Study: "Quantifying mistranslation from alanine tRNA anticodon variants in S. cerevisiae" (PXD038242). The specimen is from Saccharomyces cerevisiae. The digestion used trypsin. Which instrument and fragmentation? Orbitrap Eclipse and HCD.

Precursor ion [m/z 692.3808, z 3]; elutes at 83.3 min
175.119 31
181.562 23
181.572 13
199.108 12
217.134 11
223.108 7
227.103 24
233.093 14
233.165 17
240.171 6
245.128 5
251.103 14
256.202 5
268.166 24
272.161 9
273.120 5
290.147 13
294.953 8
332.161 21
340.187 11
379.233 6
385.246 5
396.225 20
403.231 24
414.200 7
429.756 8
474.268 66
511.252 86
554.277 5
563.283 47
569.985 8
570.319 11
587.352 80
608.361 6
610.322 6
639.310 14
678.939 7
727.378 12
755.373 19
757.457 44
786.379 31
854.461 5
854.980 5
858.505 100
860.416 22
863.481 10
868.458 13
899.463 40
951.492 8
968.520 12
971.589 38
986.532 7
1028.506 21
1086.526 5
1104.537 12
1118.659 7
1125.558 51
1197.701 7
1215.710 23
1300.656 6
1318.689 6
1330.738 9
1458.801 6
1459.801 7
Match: YSVPK[+42.0106]QDPFLTK[+42.0106]LALDR 0.85
Modifications: acetylation on K5 and acetylation on K12
Molecular formula: C96H151N23O28
Share of listed intensity explained: 66%
Backbone bonds with an ion: 14 of 16
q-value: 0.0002
Source protein: Phosphatidylinositol 4,5-bisphosphate-binding protein SLM1 (SLM1, P40485)
Protein's organism: Saccharomyces cerevisiae
Order not shown by the fragments: Y1-S2, P4-K5
Peaks accounted for:
175.119 31 y1
181.562 23 unknown
181.572 13 unknown
199.108 12 unknown
217.134 11 PF-CO internal
223.108 7 a2
227.103 24 unknown
233.093 14 b2-H2O
233.165 17 unknown
240.171 6 PK[+42.0106]-CO internal
245.128 5 PF internal
251.103 14 b2
256.202 5 unknown
268.166 24 PK[+42.0106] internal
272.161 9 TK[+42.0106] internal
273.120 5 y2-NH3
290.147 13 y2
294.953 8 unknown
332.161 21 b3-H2O
340.187 11 unknown
379.233 6 y6 2+
385.246 5 LTK[+42.0106] internal
396.225 20 PK[+42.0106]Q internal
403.231 24 y3
414.200 7 K[+42.0106]QD internal
429.756 8 y7 2+
474.268 66 y4
511.252 86 PK[+42.0106]QD internal
554.277 5 unknown
563.283 47 unknown
569.985 8 unknown
570.319 11 unknown
587.352 80 y5
608.361 6 y10 2+
610.322 6 unknown
639.310 14 unknown
678.939 7 unknown
727.378 12 b6-H2O
755.373 19 PK[+42.0106]QDPF internal
757.457 44 y6
786.379 31 unknown
854.461 5 unknown
854.980 5 unknown
858.505 100 y7
860.416 22 b7
863.481 10 y14 2+
868.458 13 unknown
899.463 40 unknown
951.492 8 unknown
968.520 12 unknown
971.589 38 y8
986.532 7 unknown
1028.506 21 unknown
1086.526 5 b9-H2O
1104.537 12 b9
1118.659 7 y9
1125.558 51 unknown
1197.701 7 y10-H2O
1215.710 23 y10
1300.656 6 b11-H2O
1318.689 6 unknown
1330.738 9 y11
1458.801 6 y12
1459.801 7 y12 isotope